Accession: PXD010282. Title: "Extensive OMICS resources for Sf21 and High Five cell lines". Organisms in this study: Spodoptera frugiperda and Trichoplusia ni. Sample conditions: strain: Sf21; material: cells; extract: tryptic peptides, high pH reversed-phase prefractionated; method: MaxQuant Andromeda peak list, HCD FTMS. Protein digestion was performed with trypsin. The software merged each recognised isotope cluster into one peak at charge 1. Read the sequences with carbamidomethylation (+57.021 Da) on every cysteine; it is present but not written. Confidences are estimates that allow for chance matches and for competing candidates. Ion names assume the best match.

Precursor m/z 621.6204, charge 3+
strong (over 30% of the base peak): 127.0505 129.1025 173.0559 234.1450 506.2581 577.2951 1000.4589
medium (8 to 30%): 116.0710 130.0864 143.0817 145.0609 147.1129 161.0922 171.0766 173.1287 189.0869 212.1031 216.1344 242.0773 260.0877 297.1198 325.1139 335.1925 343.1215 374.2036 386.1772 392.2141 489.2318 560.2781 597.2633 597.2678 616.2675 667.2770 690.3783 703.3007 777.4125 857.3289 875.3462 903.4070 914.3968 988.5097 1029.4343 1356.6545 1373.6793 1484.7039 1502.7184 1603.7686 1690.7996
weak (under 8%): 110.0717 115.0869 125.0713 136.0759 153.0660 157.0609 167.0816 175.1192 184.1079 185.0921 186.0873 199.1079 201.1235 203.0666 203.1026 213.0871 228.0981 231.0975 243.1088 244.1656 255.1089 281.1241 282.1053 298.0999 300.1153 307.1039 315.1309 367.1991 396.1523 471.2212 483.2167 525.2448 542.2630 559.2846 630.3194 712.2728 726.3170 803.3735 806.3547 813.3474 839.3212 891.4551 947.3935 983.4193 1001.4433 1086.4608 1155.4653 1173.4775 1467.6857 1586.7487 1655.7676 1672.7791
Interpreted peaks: 129.1025 is y_1-H2O+, 130.0864 is y_1-NH3+, 145.0609 is a_2+, 147.1129 is y_1+, 161.0922 is internal ST-CO, 171.0766 is internal ST-H2O, 173.0559 is b_2+, 173.1287 is internal SI-CO, 184.1079 is internal PN-CO, 185.0921 is internal DP-CO, 186.0873 is internal AN, 189.0869 is internal ST, 201.1235 is internal SI, 203.0666 is internal DS, 203.1026 is internal TE-CO, 212.1031 is internal PN, 213.0871 is internal DP, 216.1344 is y_2-H2O+, 231.0975 is internal TE, 234.1450 is y_2+, 242.0773 is b_3-H2O+, 243.1088 is internal ANG, 260.0877 is b_3+, 335.1925 is y_3+, 343.1215 is b_4-H2O+, 374.2036 is y_4-H2O+, 386.1772 is internal NRD, 392.2141 is y_4+, 489.2318 is y_5-NH3+, 506.2581 is y_5+, 559.2846 is y_6-H2O+, 577.2951 is y_6+, 630.3194 is y_12++, 690.3783 is y_7+, 777.4125 is y_8+, 806.3547 is b_16-H2O++, 875.3462 is b_8+, 891.4551 is y_9+, 988.5097 is y_10+, 1155.4653 is b_11-H2O+, 1173.4775 is b_11+, 1356.6545 is y_13-NH3+, 1373.6793 is y_13+, 1484.7039 is y_14-H2O+, 1502.7184 is y_14+, 1586.7487 is y_15-NH3+, 1603.7686 is y_15+, 1672.7791 is y_16-H2O+, 1690.7996 is y_16+
Peptide candidates: {"GDSTENRDPNSIANGTSK": "99%"}
Mods: none | Theoretical neutral mass: 1861.8402 Da | Mass error: -0.5 ppm | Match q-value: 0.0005 | Neutral mass: 1861.839 Da